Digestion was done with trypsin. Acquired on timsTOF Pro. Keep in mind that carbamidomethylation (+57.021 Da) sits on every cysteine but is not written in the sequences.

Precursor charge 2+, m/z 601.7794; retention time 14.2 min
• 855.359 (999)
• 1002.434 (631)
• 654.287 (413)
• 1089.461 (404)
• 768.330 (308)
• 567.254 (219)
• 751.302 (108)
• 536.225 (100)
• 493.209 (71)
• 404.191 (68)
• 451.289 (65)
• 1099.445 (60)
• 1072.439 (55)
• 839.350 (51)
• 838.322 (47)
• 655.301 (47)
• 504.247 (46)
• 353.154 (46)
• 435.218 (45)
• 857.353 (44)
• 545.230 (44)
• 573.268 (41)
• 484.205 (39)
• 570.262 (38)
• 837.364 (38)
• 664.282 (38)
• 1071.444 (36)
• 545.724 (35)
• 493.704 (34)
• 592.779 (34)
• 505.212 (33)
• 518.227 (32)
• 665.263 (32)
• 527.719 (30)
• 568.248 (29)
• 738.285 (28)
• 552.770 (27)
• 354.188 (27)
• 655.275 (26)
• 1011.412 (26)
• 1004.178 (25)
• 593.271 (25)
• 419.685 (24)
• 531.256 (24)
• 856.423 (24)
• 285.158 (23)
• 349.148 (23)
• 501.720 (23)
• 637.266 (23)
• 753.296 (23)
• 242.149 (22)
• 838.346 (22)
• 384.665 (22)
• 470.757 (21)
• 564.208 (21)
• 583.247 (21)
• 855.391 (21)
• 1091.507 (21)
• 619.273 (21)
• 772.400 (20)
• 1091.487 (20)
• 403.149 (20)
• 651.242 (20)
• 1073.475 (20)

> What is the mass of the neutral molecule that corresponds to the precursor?
Subtract 1.00728 from the m/z and multiply the result by 2: 1201.544 Da.

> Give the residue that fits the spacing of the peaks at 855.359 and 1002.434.
Observed difference: 147.075. Matching residue: phenylalanine (F). Residue mass: 147.068.

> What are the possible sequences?
ISFSNSYNDR
Est. probability: 0.99

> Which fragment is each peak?
384.665 -> y6++, 404.191 -> y3, 435.218 -> b4, 493.209 -> y8-NH3++, 501.720 -> y8++, 531.256 -> b5-H2O, 536.225 -> y9-H2O++, 545.230 -> y9++, 567.254 -> y4, 592.779 -> precursor-H2O++, 593.271 -> precursor-NH3++, 619.273 -> b6-NH3, 637.266 -> y5-NH3, 654.287 -> y5, 751.302 -> y6-NH3, 768.330 -> y6, 837.364 -> y7-H2O, 838.322 -> y7-NH3, 855.359 -> y7, 1002.434 -> y8, 1011.412 -> b9-NH3, 1071.444 -> y9-H2O, 1072.439 -> y9-NH3, 1089.461 -> y9

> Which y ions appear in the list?
y3, y4, y5, y6, y7, y8 and y9.